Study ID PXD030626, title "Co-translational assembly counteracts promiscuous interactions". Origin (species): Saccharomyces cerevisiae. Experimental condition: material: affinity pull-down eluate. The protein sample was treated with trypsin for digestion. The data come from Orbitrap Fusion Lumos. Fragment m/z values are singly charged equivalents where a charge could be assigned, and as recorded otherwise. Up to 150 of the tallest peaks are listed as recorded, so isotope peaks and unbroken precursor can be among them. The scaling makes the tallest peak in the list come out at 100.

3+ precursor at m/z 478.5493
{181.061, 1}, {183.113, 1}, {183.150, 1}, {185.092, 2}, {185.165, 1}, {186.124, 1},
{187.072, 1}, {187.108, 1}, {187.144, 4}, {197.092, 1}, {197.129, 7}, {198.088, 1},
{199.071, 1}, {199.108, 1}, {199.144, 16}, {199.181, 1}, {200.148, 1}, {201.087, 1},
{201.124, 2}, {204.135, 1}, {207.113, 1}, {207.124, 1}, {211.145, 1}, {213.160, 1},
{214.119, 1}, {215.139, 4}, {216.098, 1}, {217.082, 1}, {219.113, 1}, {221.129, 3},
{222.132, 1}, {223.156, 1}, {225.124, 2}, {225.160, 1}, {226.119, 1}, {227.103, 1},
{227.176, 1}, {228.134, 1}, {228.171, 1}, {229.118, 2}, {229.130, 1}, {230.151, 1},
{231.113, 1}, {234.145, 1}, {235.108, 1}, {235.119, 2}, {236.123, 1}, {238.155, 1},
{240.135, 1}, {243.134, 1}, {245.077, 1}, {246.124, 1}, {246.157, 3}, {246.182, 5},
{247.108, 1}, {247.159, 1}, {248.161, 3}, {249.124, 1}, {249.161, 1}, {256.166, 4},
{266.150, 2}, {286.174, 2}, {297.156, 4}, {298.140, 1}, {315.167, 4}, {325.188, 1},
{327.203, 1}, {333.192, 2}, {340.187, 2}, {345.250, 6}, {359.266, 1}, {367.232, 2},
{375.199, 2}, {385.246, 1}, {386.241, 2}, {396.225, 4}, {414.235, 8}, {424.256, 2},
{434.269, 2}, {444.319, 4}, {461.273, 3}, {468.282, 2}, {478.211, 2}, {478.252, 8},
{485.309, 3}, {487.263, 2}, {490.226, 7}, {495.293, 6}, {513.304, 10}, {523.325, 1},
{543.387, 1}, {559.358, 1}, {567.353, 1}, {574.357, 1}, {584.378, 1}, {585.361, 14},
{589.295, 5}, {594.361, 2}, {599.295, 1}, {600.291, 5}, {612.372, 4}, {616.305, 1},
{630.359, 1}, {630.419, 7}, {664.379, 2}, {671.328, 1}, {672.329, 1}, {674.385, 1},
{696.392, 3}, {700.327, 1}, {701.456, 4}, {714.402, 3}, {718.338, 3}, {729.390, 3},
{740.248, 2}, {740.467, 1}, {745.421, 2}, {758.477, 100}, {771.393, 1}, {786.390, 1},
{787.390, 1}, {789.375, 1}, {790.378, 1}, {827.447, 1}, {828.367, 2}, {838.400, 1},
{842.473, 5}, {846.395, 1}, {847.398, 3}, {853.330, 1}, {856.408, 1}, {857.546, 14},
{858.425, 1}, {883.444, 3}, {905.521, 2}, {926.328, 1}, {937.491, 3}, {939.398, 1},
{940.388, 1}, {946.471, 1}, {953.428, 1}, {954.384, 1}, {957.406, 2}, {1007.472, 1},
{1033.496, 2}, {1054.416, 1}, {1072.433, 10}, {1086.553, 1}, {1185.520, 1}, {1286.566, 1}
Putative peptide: FTIDENDHEWK, probability 0.90
Mods: none; Molecular formula: C64H88N16O22; Error: +0.1 ppm; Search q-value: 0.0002; Protein: 27S pre-rRNA (guanosine(2922)-2'-O)-methyltransferase (SPB1, P25582); Protein's organism: Saccharomyces cerevisiae; Precursor neutral mass: 1432.626 Da
Ions assigned: 221.13 a2; 222.13 a2 iso1; 231.11 b2-H2O; 249.12 b2; 333.19 y2; 599.30 y4; 828.37 y6; 939.40 y7-H2O; 940.39 y7-NH3; 957.41 y7; 1054.42 y8-H2O; 1072.43 y8; 1185.52 y9; 1286.57 y10